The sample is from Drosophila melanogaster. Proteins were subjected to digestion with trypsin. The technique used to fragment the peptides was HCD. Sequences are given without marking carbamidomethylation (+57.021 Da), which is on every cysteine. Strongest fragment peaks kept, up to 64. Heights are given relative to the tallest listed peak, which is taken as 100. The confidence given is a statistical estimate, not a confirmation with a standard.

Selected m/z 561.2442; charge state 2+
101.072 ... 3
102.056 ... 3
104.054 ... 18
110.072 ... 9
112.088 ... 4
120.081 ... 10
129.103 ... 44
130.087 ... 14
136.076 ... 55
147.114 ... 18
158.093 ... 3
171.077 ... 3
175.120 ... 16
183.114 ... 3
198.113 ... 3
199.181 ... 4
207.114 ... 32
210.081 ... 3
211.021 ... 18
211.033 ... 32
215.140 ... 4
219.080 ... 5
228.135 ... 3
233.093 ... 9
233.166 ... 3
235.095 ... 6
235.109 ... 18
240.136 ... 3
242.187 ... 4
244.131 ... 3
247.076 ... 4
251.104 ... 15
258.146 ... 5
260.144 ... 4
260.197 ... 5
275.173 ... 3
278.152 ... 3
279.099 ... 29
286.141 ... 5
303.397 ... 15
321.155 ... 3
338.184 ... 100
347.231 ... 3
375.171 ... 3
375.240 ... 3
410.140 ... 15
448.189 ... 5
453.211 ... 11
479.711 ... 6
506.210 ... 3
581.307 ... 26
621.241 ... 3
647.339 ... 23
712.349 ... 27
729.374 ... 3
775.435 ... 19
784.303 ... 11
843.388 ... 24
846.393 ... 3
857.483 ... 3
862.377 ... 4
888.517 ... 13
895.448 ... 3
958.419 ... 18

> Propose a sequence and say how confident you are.
1. YDMMKDYR: 99%

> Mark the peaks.
104.054 = immonium M, 112.088 = immonium R-NH3, 136.076 = immonium Y, 158.093 = y1-NH3, 175.120 = y1, 219.080 = DM-CO internal, 244.131 = KD internal, 247.076 = DM internal, 251.104 = a2, 260.144 = MK internal, 279.099 = b2, 321.155 = y2-NH3, 338.184 = y2, 375.171 = MKD internal, 410.140 = b3, 453.211 = y3, 479.711 = y7^2+, 506.210 = DMMK internal, 581.307 = y4, 712.349 = y5, 784.303 = b6, 843.388 = y6, 958.419 = y7
Apparently also in the isolation window: SFLKGNESLK, 2+, precursor 561.81. Ions: 147.114 = y1, 235.109 = b2, 260.197 = y2, 347.231 = y3, 647.339 = y6, 775.435 = y7, 888.517 = y8